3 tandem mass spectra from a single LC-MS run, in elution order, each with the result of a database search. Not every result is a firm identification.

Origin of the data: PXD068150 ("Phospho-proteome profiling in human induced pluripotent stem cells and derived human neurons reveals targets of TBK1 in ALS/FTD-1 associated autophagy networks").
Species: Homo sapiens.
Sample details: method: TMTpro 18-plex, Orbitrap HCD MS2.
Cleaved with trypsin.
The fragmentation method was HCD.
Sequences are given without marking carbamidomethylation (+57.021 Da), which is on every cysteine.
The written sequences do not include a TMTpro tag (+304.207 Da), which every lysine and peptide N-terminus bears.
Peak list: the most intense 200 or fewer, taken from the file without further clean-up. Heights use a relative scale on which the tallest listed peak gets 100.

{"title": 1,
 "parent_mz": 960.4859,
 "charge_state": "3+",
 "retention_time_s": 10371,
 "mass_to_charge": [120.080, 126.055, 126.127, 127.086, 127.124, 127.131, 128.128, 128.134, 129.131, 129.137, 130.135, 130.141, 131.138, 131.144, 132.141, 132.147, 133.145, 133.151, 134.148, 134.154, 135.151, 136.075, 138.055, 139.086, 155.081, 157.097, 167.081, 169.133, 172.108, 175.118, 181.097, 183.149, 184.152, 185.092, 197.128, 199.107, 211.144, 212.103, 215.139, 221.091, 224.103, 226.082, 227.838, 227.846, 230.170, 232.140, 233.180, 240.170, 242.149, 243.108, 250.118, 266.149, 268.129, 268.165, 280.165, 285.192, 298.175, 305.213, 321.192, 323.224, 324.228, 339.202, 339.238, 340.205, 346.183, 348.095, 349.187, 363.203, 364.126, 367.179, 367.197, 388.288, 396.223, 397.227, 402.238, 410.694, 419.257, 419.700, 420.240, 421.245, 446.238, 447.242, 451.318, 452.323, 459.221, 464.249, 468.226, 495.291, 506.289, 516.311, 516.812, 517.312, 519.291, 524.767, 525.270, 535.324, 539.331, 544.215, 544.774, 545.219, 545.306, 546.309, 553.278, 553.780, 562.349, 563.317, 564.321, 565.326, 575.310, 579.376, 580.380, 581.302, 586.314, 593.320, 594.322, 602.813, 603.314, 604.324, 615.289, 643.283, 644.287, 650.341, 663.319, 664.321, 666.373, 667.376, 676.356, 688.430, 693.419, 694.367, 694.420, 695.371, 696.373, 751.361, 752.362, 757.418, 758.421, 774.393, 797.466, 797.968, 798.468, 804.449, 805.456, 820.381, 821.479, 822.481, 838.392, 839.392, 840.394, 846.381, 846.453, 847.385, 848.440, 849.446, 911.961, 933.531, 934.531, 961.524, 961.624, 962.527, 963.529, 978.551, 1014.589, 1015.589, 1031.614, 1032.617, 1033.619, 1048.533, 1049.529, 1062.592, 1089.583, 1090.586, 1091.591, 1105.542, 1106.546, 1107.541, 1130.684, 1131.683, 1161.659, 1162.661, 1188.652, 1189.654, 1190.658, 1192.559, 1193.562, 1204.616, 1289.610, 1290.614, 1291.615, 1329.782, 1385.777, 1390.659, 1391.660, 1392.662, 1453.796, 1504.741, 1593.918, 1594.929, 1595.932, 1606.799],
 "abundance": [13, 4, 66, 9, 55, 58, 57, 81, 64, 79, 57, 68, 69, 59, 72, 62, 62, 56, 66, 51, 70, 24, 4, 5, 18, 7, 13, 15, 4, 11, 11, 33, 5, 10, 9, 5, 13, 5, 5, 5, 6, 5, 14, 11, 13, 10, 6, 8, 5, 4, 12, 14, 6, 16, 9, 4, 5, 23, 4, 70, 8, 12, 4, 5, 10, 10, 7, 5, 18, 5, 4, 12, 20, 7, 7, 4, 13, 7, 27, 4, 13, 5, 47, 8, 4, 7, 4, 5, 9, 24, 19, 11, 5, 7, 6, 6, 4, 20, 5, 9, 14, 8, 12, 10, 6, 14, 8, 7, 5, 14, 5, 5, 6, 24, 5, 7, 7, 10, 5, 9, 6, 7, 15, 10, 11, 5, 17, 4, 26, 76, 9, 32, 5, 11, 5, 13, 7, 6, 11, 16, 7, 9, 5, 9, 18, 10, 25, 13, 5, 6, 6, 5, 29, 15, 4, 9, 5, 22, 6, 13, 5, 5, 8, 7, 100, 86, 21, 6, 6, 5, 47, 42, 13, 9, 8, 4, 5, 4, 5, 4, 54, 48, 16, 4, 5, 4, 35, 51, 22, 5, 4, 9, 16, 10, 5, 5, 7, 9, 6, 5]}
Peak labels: 175.118 (y(1) +R) | 232.140 (y(2) +G) | 181.097 (y(3) 2+ +E) | 757.418 (y(7)) | 1192.559 (y(11)) | 1289.610 (y(12) +P) | 1390.659 (y(13) +T) | 420.240 (b(1) +D) | 604.324 (b(3) +PS) | 751.361 (b(4) +M[+15.9949]) | 838.392 (b(5) +S) | 1048.533 (b(7) +PL) | 1105.542 (b(8) +G) | 1204.616 (b(9) +V) | 586.314 (b(3)-H2O) | 774.393 (b(5)-CH4SO) | 820.381 (b(5)-H2O) | 305.213 (tag ion) | 126.127 (tag reporter) | 127.124 (tag reporter) | 127.131 (tag reporter) | 128.128 (tag reporter) | 128.134 (tag reporter) | 129.131 (tag reporter) | 129.137 (tag reporter) | 130.135 (tag reporter) | 130.141 (tag reporter) | 131.138 (tag reporter) | 131.144 (tag reporter) | 132.141 (tag reporter) | 132.147 (tag reporter) | 133.145 (tag reporter) | 133.151 (tag reporter) | 134.148 (tag reporter) | 134.154 (tag reporter) | 135.151 (tag reporter) | 421.245 (b(1) M+1) | 752.362 (b(4) M+1) | 758.421 (y(7) M+1) | 839.392 (b(5) M+1) | 840.394 (b(5) M+2) | 1049.529 (b(7) M+1) | 1106.546 (b(8) M+1) | 1107.541 (b(8) M+2) | 1193.562 (y(11) M+1) | 1290.614 (y(12) M+1) | 1291.615 (y(12) M+2)
Ranked matches:
1. DPSM[+15.9949]SPLGVATLTPSSTCPSLVEGR, probable, 90%
Molecular formula: C115[13C]7H204N30[15N]2O43S2
Matched intensity: 44%
Bond coverage: 14 of 24
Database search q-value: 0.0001

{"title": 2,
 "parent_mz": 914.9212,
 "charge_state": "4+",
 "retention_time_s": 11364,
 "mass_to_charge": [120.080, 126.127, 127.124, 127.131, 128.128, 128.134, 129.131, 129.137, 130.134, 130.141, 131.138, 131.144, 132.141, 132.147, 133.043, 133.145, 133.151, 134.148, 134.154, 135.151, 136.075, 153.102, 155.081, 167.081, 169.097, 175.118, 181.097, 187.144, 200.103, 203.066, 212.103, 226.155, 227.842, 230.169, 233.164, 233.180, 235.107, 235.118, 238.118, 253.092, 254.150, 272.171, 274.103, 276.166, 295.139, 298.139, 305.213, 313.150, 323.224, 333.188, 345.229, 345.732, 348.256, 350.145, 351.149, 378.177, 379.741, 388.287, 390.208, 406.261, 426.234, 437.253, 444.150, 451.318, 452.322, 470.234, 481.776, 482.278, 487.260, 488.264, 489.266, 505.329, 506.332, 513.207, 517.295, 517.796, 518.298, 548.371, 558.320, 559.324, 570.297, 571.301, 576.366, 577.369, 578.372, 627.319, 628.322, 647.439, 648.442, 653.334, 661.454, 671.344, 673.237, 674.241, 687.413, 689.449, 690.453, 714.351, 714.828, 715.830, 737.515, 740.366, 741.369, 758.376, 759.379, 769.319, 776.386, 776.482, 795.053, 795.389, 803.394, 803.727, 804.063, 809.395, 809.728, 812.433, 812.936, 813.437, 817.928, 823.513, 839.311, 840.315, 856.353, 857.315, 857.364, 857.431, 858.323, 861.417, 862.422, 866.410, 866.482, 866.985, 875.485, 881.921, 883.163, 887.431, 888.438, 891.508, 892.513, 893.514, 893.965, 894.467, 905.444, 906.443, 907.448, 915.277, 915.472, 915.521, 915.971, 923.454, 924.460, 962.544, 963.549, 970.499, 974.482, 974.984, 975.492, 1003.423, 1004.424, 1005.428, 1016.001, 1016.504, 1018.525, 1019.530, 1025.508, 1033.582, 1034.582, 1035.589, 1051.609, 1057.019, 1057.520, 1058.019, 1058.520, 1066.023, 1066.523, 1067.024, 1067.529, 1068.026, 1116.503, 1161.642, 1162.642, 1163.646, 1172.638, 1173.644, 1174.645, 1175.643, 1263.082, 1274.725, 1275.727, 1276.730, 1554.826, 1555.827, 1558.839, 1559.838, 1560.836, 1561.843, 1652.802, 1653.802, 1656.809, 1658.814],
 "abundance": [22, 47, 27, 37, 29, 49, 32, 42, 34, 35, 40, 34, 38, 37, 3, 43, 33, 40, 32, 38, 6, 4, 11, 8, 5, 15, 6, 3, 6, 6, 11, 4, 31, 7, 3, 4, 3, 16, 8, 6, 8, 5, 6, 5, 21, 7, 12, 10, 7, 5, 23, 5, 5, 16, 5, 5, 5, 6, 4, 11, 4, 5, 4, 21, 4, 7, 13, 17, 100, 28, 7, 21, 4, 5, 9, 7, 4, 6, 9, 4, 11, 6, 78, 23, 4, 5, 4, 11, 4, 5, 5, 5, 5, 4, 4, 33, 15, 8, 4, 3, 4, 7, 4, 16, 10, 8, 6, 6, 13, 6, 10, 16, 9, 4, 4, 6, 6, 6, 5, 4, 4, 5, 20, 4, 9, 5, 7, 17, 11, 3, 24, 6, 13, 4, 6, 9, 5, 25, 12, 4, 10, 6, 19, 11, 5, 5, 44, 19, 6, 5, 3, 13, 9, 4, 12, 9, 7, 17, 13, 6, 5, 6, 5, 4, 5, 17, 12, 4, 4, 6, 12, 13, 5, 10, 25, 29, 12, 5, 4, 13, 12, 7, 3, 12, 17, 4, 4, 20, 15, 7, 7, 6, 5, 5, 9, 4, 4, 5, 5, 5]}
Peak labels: 175.118 (y(1) +R) | 276.166 (y(2) +T) | 333.188 (y(3) +G) | 390.208 (y(4) +G) | 487.260 (y(5) +P) | 769.319 (y(7) +TT[+79.9663]) | 856.353 (y(8) +S) | 1003.423 (y(9) +F) | 1116.503 (y(10) +L) | 714.828 (y(14) 2+) | 406.261 (b(1) +T) | 505.329 (b(2) +V) | 576.366 (b(3) +A) | 689.449 (b(4) +I) | 776.482 (b(5) +S) | 891.508 (b(6) +D) | 962.544 (b(7) +A) | 1033.582 (b(8) +A) | 1161.642 (b(9) +Q) | 1274.725 (b(10) +L) | 812.433 (b(13) 2+ +PHD) | 893.965 (b(14) 2+ +Y) | 470.234 (y(5)-NH3) | 570.297 (y(6)-H3PO4) | 671.344 (y(7)-H3PO4) | 758.376 (y(8)-H3PO4) | 905.444 (y(9)-H3PO4) | 1018.525 (y(10)-H3PO4) | 1066.023 (b(17)-H3PO4 2+) | 548.371 (a(3)) | 661.454 (a(4)) | 155.081 (internal PG) | 200.103 (internal AQ) | 203.066 (internal SD) | 212.103 (internal PGG) | 235.107 (internal FS) | 235.118 (internal PH) | 253.092 (internal HD) | 274.103 (internal SDA) | 313.150 (internal PGGT) | 350.145 (internal PHD) | 426.234 (internal PGGTL) | 513.207 (internal PHDY) | 673.237 (internal PHDYC) | 120.080 (Imm-F) | 133.043 (Imm-C(cam)) | 136.075 (Imm-Y) | 305.213 (tag ion) | 126.127 (tag reporter) | 127.124 (tag reporter) | 127.131 (tag reporter) | 128.128 (tag reporter) | 128.134 (tag reporter) | 129.131 (tag reporter) | 129.137 (tag reporter) | 130.134 (tag reporter) | 130.141 (tag reporter) | 131.138 (tag reporter) | 131.144 (tag reporter) | 132.141 (tag reporter) | 132.147 (tag reporter) | 133.145 (tag reporter) | 133.151 (tag reporter) | 134.148 (tag reporter) | 134.154 (tag reporter) | 135.151 (tag reporter) | 351.149 (internal PHD M+1) | 488.264 (y(5) M+1) | 489.266 (y(5) M+2) | 506.332 (b(2) M+1) | 571.301 (y(6)-H3PO4 M+1) | 577.369 (b(3) M+1) | 578.372 (b(3) M+2) | 674.241 (internal PHDYC M+1) | 690.453 (b(4) M+1) | 759.379 (y(8)-H3PO4 M+1) | 812.936 (b(13) 2+ M+1) | 813.437 (b(13) 2+ M+2) | 892.513 (b(6) M+1) | 893.514 (b(6) M+2) | 894.467 (b(14) 2+ M+1) | 906.443 (y(9)-H3PO4 M+1) | 907.448 (y(9)-H3PO4 M+2) | 963.549 (b(7) M+1) | 1004.424 (y(9) M+1) | 1005.428 (y(9) M+2) | 1019.530 (y(10)-H3PO4 M+1) | 1034.582 (b(8) M+1) | 1035.589 (b(8) M+2) | 1066.523 (b(17)-H3PO4 2+ M+1) | 1067.024 (b(17)-H3PO4 2+ M+2) | 1067.529 (b(17)-H3PO4 2+ M+3) | 1162.642 (b(9) M+1) | 1163.646 (b(9) M+2) | 1275.727 (b(10) M+1) | 1276.730 (b(10) M+2)
Ranked matches:
1. TVAISDAAQLPHDYCTT[+79.9663]PGGTLFSTT[+79.9663]PGGTR, favoured, 70%
2. TVAISDAAQLPHDYCT[+79.9663]TPGGTLFSTT[+79.9663]PGGTR, outside chance, 20%
3. TVAISDAAQLPHDYCTTPGGT[+79.9663]LFSTT[+79.9663]PGGTR, outside chance, 5%

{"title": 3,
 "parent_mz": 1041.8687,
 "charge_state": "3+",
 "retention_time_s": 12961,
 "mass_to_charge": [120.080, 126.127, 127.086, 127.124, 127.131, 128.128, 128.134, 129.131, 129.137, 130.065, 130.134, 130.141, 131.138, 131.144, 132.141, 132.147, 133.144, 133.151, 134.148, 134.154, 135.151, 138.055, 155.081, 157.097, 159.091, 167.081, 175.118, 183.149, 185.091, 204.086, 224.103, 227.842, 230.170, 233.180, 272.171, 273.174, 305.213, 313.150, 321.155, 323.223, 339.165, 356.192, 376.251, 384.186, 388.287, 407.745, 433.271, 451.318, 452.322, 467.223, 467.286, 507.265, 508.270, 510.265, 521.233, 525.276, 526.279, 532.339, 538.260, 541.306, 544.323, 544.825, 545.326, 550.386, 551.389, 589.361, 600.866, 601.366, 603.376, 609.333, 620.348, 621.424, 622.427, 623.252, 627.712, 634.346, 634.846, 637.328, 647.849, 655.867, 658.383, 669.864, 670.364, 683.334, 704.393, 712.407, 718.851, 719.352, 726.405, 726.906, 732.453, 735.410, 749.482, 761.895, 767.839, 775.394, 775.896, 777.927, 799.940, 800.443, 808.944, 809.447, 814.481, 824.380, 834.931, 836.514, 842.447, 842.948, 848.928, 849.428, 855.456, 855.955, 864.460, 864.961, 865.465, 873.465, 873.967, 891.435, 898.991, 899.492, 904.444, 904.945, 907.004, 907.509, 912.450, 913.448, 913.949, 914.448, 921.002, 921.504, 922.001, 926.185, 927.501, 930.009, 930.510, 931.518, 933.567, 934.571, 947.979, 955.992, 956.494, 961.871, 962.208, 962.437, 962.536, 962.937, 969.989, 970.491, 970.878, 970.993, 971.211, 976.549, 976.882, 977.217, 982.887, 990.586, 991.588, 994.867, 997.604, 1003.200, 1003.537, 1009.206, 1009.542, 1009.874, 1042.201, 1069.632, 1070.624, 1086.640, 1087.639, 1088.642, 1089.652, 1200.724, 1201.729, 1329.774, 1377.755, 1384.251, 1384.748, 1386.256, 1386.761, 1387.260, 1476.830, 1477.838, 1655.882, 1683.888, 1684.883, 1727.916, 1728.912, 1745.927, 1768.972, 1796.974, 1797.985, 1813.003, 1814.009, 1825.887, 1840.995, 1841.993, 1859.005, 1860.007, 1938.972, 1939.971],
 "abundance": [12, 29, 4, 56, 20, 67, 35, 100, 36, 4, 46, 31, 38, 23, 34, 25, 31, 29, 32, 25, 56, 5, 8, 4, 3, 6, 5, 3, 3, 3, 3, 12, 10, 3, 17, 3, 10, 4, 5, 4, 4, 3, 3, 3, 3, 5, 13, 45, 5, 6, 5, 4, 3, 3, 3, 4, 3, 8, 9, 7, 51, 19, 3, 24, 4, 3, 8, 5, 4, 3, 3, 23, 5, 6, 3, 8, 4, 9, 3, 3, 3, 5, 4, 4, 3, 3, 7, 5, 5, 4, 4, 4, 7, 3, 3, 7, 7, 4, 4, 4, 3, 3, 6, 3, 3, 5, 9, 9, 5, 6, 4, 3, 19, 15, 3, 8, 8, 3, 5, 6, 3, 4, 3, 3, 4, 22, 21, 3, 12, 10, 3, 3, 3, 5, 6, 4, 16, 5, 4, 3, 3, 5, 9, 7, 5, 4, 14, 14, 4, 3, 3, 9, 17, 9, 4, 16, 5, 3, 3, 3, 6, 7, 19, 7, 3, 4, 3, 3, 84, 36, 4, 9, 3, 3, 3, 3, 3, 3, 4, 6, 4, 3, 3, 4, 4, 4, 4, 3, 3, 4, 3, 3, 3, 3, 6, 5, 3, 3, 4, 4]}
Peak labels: 451.318 (y(1) +K) | 550.386 (y(2) +V) | 621.424 (y(3) +A) | 749.482 (y(4) +Q) | 836.514 (y(5) +S) | 933.567 (y(6) +P) | 467.286 (y(6) 2+) | 990.586 (y(7) +G) | 1087.639 (y(8) +P) | 544.323 (y(8) 2+) | 1200.724 (y(9) +L) | 600.866 (y(9) 2+) | 1329.774 (y(10) +E) | 1476.830 (y(11) +F) | 433.271 (b(1) +Q) | 532.339 (b(2) +V) | 589.361 (b(3) +G) | 912.450 (b(5) +S[+79.9663]R) | 767.839 (b(10) 2+) | 824.380 (b(11) 2+ +L) | 962.437 (b(13) 2+ +FE) | 732.453 (y(4)-NH3) | 1069.632 (y(8)-H2O) | 658.383 (b(4)-H3PO4) | 814.481 (b(5)-H3PO4) | 407.745 (b(5)-H3PO4 2+) | 683.334 (b(9)-H3PO4 2+) | 718.851 (b(10)-H3PO4 2+) | 775.394 (b(11)-H3PO4 2+) | 848.928 (b(12)-H3PO4 2+) | 1825.887 (b(13)-H3PO4) | 913.448 (b(13)-H3PO4 2+) | 1938.972 (b(14)-H3PO4) | 969.989 (b(14)-H3PO4 2+) | 1009.206 (prec-H3PO4 3+) | 127.086 (internal PG-CO) | 155.081 (internal PG) | 157.097 (internal VG) | 167.081 (internal PS-H2O) | 185.091 (internal PS) | 313.150 (internal PSQ) | 339.165 (internal PGPS) | 384.186 (internal PSQA) | 467.223 (internal PGPSQ) | 538.260 (internal PGPSQA) | 120.080 (Imm-F) | 159.091 (Imm-W) | 305.213 (tag ion) | 126.127 (tag reporter) | 127.124 (tag reporter) | 127.131 (tag reporter) | 128.128 (tag reporter) | 128.134 (tag reporter) | 129.131 (tag reporter) | 129.137 (tag reporter) | 130.134 (tag reporter) | 130.141 (tag reporter) | 131.138 (tag reporter) | 131.144 (tag reporter) | 132.141 (tag reporter) | 132.147 (tag reporter) | 133.144 (tag reporter) | 133.151 (tag reporter) | 134.148 (tag reporter) | 134.154 (tag reporter) | 135.151 (tag reporter) | 452.322 (y(1) M+1) | 544.825 (y(8) 2+ M+1) | 545.326 (y(8) 2+ M+2) | 551.389 (y(2) M+1) | 601.366 (y(9) 2+ M+1) | 622.427 (y(3) M+1) | 719.352 (b(10)-H3PO4 2+ M+1) | 775.896 (b(11)-H3PO4 2+ M+1) | 849.428 (b(12)-H3PO4 2+ M+1) | 913.949 (b(13)-H3PO4 2+ M+1) | 914.448 (b(13)-H3PO4 2+ M+2) | 934.571 (y(6) M+1) | 962.937 (b(13) 2+ M+1) | 970.491 (b(14)-H3PO4 2+ M+1) | 970.993 (b(14)-H3PO4 2+ M+2) | 991.588 (y(7) M+1) | 1009.542 (prec-H3PO4 3+ M+1) | 1009.874 (prec-H3PO4 3+ M+2) | 1088.642 (y(8) M+1) | 1089.652 (y(8) M+2) | 1201.729 (y(9) M+1) | 1477.838 (y(11) M+1) | 1939.971 (b(14)-H3PO4 M+1)
Ranked matches:
1. QVGS[+79.9663]RPTS[+79.9663]WALFELPGPSQAVK, uncertain, 60%
2. QVGS[+79.9663]RPT[+79.9663]SWALFELPGPSQAVK, outside chance, 35%